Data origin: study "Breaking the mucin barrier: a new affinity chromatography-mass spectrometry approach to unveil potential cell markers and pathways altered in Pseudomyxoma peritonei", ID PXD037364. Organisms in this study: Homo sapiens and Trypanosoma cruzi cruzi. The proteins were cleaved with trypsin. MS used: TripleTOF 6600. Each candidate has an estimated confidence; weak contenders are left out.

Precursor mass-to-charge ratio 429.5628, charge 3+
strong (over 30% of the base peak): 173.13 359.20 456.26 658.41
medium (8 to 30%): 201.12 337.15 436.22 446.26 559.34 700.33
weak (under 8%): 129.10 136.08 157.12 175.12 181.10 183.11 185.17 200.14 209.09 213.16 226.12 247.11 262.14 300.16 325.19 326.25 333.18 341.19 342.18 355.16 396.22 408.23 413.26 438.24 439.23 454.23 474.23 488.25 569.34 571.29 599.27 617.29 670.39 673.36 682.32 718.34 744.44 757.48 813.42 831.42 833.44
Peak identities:
m/z 136.08: imm Y
m/z 175.12: y1
m/z 209.09: b2-H2O
m/z 226.12: int. PQ
m/z 325.19: int. PQV
m/z 337.15: b3-H2O
m/z 341.19: y3-H2O
m/z 342.18: y3-NH3
m/z 355.16: b3
m/z 359.20: y3
m/z 408.23: y7-H2O++
m/z 436.22: b4-H2O
m/z 438.24: y4-H2O
m/z 439.23: y4-NH3
m/z 454.23: b4
m/z 456.26: y4
m/z 488.25: int. PQVY
m/z 569.34: y5
m/z 617.29: b5
m/z 670.39: y6
m/z 700.33: b6-H2O
m/z 718.34: b6
m/z 813.42: b7-H2O
m/z 831.42: b7
Sequence: EPQVYTLPPSR
Reliability: very strong
Mods: none | Monoisotopic mass: 1285.6667 Da | Precursor mass error: -0.1 ppm | Intensity explained: 50% | Precursor neutral mass: 1285.667 Da